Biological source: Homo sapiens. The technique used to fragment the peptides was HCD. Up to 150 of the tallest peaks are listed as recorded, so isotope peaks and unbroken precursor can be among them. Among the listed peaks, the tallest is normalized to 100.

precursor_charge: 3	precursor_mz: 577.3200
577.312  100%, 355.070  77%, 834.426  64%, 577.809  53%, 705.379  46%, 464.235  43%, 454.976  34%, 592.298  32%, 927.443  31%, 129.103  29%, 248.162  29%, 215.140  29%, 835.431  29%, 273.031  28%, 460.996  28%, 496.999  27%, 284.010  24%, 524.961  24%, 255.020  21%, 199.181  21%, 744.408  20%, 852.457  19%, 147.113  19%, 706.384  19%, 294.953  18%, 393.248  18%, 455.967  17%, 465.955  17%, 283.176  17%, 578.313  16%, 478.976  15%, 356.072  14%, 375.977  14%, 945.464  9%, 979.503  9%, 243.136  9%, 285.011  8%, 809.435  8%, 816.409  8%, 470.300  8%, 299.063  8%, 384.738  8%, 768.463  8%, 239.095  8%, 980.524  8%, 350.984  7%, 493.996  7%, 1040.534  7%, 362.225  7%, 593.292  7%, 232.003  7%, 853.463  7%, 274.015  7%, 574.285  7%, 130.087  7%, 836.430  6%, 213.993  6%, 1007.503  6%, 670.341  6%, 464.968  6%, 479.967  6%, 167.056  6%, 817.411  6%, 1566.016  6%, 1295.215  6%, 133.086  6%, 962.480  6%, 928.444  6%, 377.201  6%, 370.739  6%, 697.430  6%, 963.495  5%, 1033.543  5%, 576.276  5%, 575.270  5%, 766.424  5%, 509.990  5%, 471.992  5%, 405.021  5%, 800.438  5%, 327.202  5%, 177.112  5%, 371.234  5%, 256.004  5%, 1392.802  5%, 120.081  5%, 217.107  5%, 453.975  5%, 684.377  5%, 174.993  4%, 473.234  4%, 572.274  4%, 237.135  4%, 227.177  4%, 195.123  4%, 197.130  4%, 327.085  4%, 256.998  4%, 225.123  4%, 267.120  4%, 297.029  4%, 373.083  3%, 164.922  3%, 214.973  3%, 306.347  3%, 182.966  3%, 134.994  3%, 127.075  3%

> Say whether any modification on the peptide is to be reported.
The answer is no.

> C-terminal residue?
Lysine [K].

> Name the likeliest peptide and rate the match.
LEKVLNAQELQSETK - 0.99

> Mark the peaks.
129.103 is y1-H2O | 130.087 is y1-NH3 | 147.113 is y1 | 177.112 is b3-H2O^2+ | 215.140 is a2 | 225.123 is b2-H2O | 243.136 is b2 | 248.162 is y2 | 327.202 is VLN internal | 371.234 is b3 | 377.201 is y3 | 384.738 is b7^2+ | 464.235 is y4 | 470.300 is b4 | 473.234 is y8-NH3^2+ | 574.285 is y10^2+ | 575.270 is y5-NH3 | 592.298 is y5 | 697.430 is b6 | 705.379 is y6 | 706.384 is y6 isotope | 744.408 is y13^2+ | 768.463 is b7 | 816.409 is y7-H2O | 817.411 is y7-H2O isotope | 834.426 is y7 | 835.431 is y7 isotope | 836.430 is y7 2nd isotope | 945.464 is y8-NH3 | 962.480 is y8

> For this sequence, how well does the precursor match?
A theoretical m/z of 577.3159 puts the error at +7.2 ppm.

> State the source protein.
Tryptophan 2,3-dioxygenase (TDO2, P48775), residues 48 to 62.

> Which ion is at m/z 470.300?
m/z 470.300 corresponds to b4, i.e. the first 4 residues (LEKV), charge 1+.